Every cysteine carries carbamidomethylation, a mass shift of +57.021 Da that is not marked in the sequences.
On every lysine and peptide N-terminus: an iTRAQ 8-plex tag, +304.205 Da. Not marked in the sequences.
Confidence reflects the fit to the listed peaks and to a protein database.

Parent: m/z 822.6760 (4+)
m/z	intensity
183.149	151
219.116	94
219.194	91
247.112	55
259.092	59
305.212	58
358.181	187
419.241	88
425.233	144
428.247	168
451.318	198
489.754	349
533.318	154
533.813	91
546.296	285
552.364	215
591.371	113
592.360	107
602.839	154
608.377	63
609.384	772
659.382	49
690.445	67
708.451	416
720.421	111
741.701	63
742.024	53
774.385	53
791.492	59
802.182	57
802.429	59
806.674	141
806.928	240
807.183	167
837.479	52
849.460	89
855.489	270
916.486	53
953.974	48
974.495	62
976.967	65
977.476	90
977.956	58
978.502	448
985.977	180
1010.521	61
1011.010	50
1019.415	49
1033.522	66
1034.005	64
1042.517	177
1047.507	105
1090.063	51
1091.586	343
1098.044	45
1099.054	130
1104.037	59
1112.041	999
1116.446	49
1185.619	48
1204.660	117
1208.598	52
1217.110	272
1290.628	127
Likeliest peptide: STVQEEILLDQDRDM[Oxidation]EPIM[Oxidation]VGTK [secure]
Mods: oxidation on M15 and oxidation on M19
Calculated mass: 3286.6886 Da
Explained intensity: 76%
Backbone bonds with an ion: 16 of 22
Source protein: Uncharacterized protein (PHATRDRAFT_42505, B7FRI6)
Residues: 182-204
Precursor neutral mass: 3286.675 Da
Annotated peaks:
- internal M[Oxidation]V-CO, 219.116
- internal M[Oxidation]V, 247.112
- internal EE, 259.092
- intact tag, 305.212
- internal PIM[Oxidation], 358.181
- y5-H2O++, 419.241
- y5++, 428.247
- y1, 451.318
- y7++, 533.318
- y2, 552.364
- y3-H2O, 591.371
- b3, 592.360
- y3, 609.384
- y4-H2O, 690.445
- y4, 708.451
- b4, 720.421
- y5-CH4SO, 791.492
- precursor-CH4SO++++, 806.674
- y11++, 806.928
- y5-H2O, 837.479
- b5, 849.460
- y5, 855.489
- b13++, 916.486
- y14-CH4SO++, 953.974
- y14-H2O++, 976.967
- y14-NH3++, 977.476
- b6, 978.502
- y14++, 985.977
- y15-CH4SO++, 1010.521
- y15-H2O++, 1033.522
- y15-NH3++, 1034.005
- y15++, 1042.517
- b15++, 1047.507
- y16-H2O++, 1090.063
- b7, 1091.586
- y16++, 1099.054
- b16++, 1112.041
- b8, 1204.660
- b18-NH3++, 1208.598
- b18++, 1217.110
- b19++, 1290.628

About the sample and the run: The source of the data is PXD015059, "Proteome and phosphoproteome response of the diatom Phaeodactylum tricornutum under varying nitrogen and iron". Sampled organism(s): Phaeodactylum tricornutum. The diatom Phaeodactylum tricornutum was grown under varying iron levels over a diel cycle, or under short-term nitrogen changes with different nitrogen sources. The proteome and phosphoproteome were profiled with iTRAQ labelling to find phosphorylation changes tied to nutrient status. The digesting enzyme was trypsin. The spectra were recorded on LTQ Orbitrap Velos.